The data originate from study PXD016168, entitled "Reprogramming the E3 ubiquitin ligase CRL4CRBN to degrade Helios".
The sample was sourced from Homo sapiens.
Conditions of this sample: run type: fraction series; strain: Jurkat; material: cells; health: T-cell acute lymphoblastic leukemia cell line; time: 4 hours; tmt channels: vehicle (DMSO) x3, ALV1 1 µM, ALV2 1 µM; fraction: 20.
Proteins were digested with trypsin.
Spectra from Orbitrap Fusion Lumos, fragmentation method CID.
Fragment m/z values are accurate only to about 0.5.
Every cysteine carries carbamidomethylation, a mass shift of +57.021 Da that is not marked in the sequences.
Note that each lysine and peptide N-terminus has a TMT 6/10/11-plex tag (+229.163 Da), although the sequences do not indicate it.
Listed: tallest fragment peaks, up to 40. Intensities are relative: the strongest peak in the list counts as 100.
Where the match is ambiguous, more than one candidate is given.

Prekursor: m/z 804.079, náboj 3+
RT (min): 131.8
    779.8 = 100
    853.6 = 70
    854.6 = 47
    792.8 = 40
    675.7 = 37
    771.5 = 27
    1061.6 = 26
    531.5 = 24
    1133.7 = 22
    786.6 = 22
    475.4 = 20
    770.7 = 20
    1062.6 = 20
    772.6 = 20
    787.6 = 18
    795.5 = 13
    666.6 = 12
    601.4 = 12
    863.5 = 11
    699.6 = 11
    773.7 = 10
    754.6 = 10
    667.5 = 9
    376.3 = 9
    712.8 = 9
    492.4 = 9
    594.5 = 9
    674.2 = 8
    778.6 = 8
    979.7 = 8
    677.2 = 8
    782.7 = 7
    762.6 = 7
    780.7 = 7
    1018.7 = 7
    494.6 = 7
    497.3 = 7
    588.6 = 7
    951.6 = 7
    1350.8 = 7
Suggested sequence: FLYTVPNGNNPTGNSLTSER
Reliability: 0.90
Other possibilities: -
Molecular formula: C102[13C]4H165N28[15N]O35 | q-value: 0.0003 | Protein match: Kynurenine/alpha-aminoadipate aminotransferase, mitochondrial (AADAT, Q8N5Z0) | Residues: 193-212
Peak annotations:
y4+	492.4
y8+	863.5
y10+	1061.6
y10++	531.5
y11++	588.6
y13++	674.2
y15++	779.8
b4+	754.6
b5+	853.6
b10++	675.7
y4-NH3+	475.4
b10-H2O++	666.6
b5+ isotope	854.6
y10+ isotope	1062.6